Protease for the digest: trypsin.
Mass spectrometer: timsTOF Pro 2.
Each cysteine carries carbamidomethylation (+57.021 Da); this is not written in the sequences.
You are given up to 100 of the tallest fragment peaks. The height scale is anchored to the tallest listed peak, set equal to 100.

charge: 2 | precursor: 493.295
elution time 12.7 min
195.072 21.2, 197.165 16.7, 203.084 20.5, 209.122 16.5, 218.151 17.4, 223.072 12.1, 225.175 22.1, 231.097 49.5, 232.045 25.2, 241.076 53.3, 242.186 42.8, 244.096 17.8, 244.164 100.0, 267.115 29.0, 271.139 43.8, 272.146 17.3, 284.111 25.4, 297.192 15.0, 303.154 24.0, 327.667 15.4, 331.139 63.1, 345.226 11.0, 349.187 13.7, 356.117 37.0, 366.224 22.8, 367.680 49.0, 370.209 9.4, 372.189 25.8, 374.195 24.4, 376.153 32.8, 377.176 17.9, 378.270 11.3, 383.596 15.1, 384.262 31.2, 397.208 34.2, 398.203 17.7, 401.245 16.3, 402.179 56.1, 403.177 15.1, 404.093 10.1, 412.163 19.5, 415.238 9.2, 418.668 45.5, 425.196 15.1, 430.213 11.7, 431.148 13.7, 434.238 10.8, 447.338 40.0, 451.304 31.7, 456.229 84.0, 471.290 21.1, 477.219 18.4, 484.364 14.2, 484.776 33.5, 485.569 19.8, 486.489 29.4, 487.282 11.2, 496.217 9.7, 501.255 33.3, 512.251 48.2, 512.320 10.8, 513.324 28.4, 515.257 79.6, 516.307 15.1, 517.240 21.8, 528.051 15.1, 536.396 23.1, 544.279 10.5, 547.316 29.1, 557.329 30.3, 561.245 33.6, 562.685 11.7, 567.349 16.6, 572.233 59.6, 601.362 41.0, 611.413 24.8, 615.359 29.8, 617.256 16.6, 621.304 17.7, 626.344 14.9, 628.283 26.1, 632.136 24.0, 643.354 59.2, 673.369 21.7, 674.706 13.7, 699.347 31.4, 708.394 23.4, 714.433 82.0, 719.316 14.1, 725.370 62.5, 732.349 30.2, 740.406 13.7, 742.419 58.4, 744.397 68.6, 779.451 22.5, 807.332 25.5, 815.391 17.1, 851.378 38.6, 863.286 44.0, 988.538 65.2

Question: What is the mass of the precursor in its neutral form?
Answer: From (m/z − 1.00728) × 2 we get 984.575 Da.

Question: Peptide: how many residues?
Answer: Number of residues: 9.

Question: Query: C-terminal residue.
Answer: It is lysine (K).

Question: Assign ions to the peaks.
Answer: {"y2 +PK": 244.164, "y6": 673.369, "y7 +A": 744.397, "b2 +KL": 242.186, "b4 +AA": 384.262, "b5 +Q": 512.320, "b6 +M": 643.354, "b7 +V": 742.419, "b6-NH3": 626.344, "a6": 615.359, "a7": 714.433, "precursor-NH3^2": 484.776}

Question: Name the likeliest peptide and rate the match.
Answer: KLAAQMVPK (95%)

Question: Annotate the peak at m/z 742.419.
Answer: Peak at m/z 742.419, assigned b7: the first 7 residues (KLAAQMV), charge 1+.

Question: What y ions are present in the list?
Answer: y2, y6 and y7.